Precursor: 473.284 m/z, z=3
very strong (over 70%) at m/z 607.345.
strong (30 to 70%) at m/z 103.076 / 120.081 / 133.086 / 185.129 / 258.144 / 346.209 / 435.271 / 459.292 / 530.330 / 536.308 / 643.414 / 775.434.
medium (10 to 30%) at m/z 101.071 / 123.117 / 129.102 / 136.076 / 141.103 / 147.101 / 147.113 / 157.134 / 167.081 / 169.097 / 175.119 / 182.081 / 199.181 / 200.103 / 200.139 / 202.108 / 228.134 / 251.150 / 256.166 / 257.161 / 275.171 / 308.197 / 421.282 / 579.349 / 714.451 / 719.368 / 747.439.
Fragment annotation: 147.113 y1, 275.171 y2, 346.209 y3, 459.292 y4, 530.330 y5, 643.414 y6, 714.451 y7, 308.197 b3, 421.282 b4, 536.308 b5, 607.345 b6, 775.434 b8, 129.102 y1-H2O, 257.161 y2-H2O, 258.144 y2-NH3, 579.349 a6, 747.439 a8, 141.103 internal AP-CO, 157.134 internal AL-CO, 169.097 internal AP, 185.129 internal AL, 200.103 internal AQ, 256.166 internal ALA, 101.071 imm. Q
What it could be:
1) PPIIDAPALALAQK - secure, 99%
Elemental formula: C66H112N16O18; Theoretical neutral mass: 1416.8341 Da; Matched intensity: 67%; Bonds covered: 11 of 13; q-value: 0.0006; Protein's organism: Homo sapiens; Order not fixed by the main ion series: P1-I3

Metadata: Sample: Homo sapiens. The peptides come from proteins digested with trypsin. Precursors were fragmented using HCD; instrument: Q Exactive.